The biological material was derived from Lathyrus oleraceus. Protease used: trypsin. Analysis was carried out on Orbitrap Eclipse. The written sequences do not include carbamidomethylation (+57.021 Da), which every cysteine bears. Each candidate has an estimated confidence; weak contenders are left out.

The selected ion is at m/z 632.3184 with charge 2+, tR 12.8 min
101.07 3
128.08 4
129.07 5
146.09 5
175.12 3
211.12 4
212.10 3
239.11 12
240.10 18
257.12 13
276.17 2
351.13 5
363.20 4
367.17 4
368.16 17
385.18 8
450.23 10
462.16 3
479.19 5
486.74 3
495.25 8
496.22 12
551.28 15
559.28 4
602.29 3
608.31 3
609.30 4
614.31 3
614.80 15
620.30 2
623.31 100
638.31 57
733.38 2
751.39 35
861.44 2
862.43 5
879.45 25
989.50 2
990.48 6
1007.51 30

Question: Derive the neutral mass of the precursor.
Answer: 1262.622 Da. Working: subtract the proton mass 1.00728 from the m/z, then multiply by 2.

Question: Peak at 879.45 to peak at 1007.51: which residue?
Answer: Here the gap is 128.06, a match for glutamine (Q) with its residue mass of 128.06.

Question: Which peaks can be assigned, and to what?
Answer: 175.12 y1; 276.17 y2; 363.20 y3; 450.23 y4; 551.28 y5; 638.31 y6; 751.39 y7; 879.45 y8; 1007.51 y9; 257.12 b2; 385.18 b3; 620.30 y6-H2O; 733.38 y7-H2O; 861.44 y8-H2O; 862.43 y8-NH3; 989.50 y9-H2O; 990.48 y9-NH3; 559.28 y10-H2O 2+; 239.11 b2-H2O; 240.10 b2-NH3; 367.17 b3-H2O; 368.16 b3-NH3; 496.22 b4-NH3; 608.31 b5-H2O; 609.30 b5-NH3; 101.07 a1; 623.31 prec-H2O 2+

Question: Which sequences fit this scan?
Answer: QQQQLSTSSTR (0.99)

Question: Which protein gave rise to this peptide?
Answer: Sec-independent protein translocase protein TATC, chloroplastic (TATC, Q94G17, Pisum sativum), residues 62 to 72; number of other genes with the same peptide: 1.